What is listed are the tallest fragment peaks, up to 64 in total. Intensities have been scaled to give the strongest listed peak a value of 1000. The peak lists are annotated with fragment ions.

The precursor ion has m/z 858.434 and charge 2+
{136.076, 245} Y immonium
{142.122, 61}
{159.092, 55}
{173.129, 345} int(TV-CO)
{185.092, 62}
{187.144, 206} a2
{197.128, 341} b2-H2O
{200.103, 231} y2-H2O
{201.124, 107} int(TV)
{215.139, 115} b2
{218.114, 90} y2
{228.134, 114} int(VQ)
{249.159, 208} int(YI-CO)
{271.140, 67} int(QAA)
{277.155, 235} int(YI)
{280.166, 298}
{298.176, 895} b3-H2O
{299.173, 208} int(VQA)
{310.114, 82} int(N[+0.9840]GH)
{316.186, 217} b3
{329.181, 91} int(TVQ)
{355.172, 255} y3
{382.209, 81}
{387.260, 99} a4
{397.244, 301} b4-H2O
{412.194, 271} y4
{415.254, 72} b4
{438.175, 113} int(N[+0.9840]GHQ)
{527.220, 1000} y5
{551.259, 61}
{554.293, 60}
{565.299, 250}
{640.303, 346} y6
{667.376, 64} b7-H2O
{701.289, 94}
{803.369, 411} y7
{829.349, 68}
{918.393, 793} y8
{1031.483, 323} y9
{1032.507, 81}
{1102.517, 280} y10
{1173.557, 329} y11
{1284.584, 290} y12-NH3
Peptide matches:
1. ITTVQAAIDYIN[+0.9840]GHQA [99%]
Mods: deamidation on N12; Elemental formula: C75H118N20O26; Matched intensity: 88%; Cleavages seen: 13 of 15; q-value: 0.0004; Species: Escherichia coli; Residues whose order the peaks leave open: I1-T2, Q15-A16

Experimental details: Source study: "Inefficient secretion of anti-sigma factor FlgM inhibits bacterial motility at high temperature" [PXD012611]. Sample species: Escherichia coli. The study compares the proteome and transcriptome of Escherichia coli grown at 37°C and at febrile 42°C to explain why motility drops at high temperature. Proteomes were measured by data-independent acquisition, with a project-specific spectral library built from a pooled peptide sample split into high-pH fractions. Recorded for this sample: run type: fraction series; material: cells; pool: peptides of all growth temperatures (37°C and 42°C); extract: high pH reversed-phase peptide fraction. Enzyme: trypsin. Which instrument? Q Exactive.